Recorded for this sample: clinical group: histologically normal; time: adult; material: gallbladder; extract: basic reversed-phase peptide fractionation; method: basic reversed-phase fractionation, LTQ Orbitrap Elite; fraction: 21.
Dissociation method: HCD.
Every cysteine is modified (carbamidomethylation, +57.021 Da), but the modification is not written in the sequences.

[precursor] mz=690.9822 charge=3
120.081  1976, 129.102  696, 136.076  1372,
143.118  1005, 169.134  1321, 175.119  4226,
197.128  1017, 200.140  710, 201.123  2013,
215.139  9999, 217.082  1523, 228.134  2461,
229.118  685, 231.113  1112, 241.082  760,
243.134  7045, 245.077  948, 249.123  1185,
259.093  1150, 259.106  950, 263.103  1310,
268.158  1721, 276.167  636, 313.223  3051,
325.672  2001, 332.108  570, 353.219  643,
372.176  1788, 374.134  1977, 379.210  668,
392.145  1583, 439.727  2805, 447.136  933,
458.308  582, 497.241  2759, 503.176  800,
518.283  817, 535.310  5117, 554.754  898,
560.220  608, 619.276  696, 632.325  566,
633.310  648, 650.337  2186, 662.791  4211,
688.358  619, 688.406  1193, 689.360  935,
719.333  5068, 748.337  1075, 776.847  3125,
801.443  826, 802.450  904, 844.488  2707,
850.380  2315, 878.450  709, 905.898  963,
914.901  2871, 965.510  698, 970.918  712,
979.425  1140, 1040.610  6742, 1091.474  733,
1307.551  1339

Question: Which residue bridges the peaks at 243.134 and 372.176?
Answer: The distance between the peaks is 129.042, which fits the residue mass of glutamate (E), 129.043.

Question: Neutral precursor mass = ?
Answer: By the relation M = (m/z − 1.00728) × 3, M is 2069.925 Da.

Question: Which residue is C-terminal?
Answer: Arginine, written R.

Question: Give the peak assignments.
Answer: imm. F 120.081, y1 175.119, int(IS) 201.123, a2 215.139, int(SE) 217.082, int(DI) 229.118, int(EE-H2O) 241.082, b2 243.134, int(ED) 245.077, int(EE) 259.093, int(FD) 263.103, y4^2 268.158, y5^2 325.672, int(SED) 332.108, b3 372.176, int(EFD-H2O) 374.134, int(EFD) 392.145, y7^2 439.727, int(SEDD) 447.136, y8^2 497.241, y4-NH3 518.283, y4 535.310, y9^2 554.754, y10^2 619.276, y5-H2O 632.325, y5-NH3 633.310, y5 650.337, y11^2 662.791, y12^2 719.333, y6-NH3 748.337, y13^2 776.847, y14^2 850.380, y7 878.450, y15-H2O^2 905.898, y15^2 914.901, y16-NH3^2 970.918, y16^2 979.425, y9-NH3 1091.474, y11-NH3 1307.551

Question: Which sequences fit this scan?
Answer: LEEFDISEDDIDDGFRR (secure, 99%)

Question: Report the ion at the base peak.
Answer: The ion a2 gives the peak at m/z 215.139; it corresponds to the first 2 residues (LE), charge 1+, minus CO.